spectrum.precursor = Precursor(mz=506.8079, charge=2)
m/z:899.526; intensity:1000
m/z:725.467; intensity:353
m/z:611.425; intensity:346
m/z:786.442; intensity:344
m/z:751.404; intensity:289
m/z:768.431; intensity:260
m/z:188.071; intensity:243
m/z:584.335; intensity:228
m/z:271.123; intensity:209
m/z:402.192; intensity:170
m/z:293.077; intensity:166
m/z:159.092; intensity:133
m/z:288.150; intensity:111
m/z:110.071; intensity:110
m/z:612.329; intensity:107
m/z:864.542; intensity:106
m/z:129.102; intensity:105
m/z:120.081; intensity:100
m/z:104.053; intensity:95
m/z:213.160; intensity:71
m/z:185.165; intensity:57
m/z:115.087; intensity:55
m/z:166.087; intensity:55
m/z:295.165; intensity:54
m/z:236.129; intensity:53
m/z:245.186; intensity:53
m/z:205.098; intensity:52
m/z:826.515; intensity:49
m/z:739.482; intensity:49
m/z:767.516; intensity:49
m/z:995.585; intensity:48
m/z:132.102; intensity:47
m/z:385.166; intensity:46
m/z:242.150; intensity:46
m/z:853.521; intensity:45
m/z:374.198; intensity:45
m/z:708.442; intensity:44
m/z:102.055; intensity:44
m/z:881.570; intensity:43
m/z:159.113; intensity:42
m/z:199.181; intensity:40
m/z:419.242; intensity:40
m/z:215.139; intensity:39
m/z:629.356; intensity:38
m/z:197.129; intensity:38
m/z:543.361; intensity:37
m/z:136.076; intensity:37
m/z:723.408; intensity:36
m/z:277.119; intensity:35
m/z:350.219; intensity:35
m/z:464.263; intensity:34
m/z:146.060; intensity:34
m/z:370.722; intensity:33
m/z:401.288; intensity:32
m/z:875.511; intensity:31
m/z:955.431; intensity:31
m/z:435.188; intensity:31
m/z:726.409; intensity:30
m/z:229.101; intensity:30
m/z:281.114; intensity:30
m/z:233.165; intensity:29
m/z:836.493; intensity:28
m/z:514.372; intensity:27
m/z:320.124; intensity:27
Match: MRNPIRIL, probability 0.99
PTMs: none; Chemical formula: C44H81N15O10S; Mass error: +0.1 ppm; Source protein: Eukaryotic initiation factor 4A (inf-1, P27639); Protein positions: 224-231; Organism: Caenorhabditis elegans; Order taken from the database: none
Ions assigned:
m/z:899.526; intensity:1000; ion:?
m/z:725.467; intensity:353; ion:y6
m/z:611.425; intensity:346; ion:y5
m/z:786.442; intensity:344; ion:?
m/z:751.404; intensity:289; ion:b6-NH3
m/z:768.431; intensity:260; ion:b6
m/z:188.071; intensity:243; ion:?
m/z:584.335; intensity:228; ion:a5
m/z:271.123; intensity:209; ion:b2-NH3
m/z:402.192; intensity:170; ion:b3
m/z:293.077; intensity:166; ion:?
m/z:159.092; intensity:133; ion:?
m/z:288.150; intensity:111; ion:b2
m/z:110.071; intensity:110; ion:?
m/z:612.329; intensity:107; ion:b5
m/z:864.542; intensity:106; ion:y7-NH3
m/z:129.102; intensity:105; ion:?
m/z:120.081; intensity:100; ion:?
m/z:104.053; intensity:95; ion:imm M
m/z:213.160; intensity:71; ion:?
m/z:185.165; intensity:57; ion:?
m/z:115.087; intensity:55; ion:?
m/z:166.087; intensity:55; ion:?
m/z:295.165; intensity:54; ion:?
m/z:236.129; intensity:53; ion:?
m/z:245.186; intensity:53; ion:y2
m/z:205.098; intensity:52; ion:?
m/z:826.515; intensity:49; ion:?
m/z:739.482; intensity:49; ion:?
m/z:767.516; intensity:49; ion:?
m/z:995.585; intensity:48; ion:?
m/z:132.102; intensity:47; ion:y1
m/z:385.166; intensity:46; ion:b3-NH3
m/z:242.150; intensity:46; ion:?
m/z:853.521; intensity:45; ion:?
m/z:374.198; intensity:45; ion:a3
m/z:708.442; intensity:44; ion:y6-NH3
m/z:102.055; intensity:44; ion:?
m/z:881.570; intensity:43; ion:y7
m/z:159.113; intensity:42; ion:?
m/z:199.181; intensity:40; ion:?
m/z:419.242; intensity:40; ion:?
m/z:215.139; intensity:39; ion:?
m/z:629.356; intensity:38; ion:?
m/z:197.129; intensity:38; ion:?
m/z:543.361; intensity:37; ion:?
m/z:136.076; intensity:37; ion:?
m/z:723.408; intensity:36; ion:?
m/z:277.119; intensity:35; ion:?
m/z:350.219; intensity:35; ion:?
m/z:464.263; intensity:34; ion:?
m/z:146.060; intensity:34; ion:?
m/z:370.722; intensity:33; ion:?
m/z:401.288; intensity:32; ion:y3
m/z:875.511; intensity:31; ion:?
m/z:955.431; intensity:31; ion:?
m/z:435.188; intensity:31; ion:?
m/z:726.409; intensity:30; ion:?
m/z:229.101; intensity:30; ion:?
m/z:281.114; intensity:30; ion:?
m/z:233.165; intensity:29; ion:?
m/z:836.493; intensity:28; ion:?
m/z:514.372; intensity:27; ion:y4
m/z:320.124; intensity:27; ion:?

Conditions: Material from Caenorhabditis elegans was analysed. Cleavage enzyme: chymotrypsin.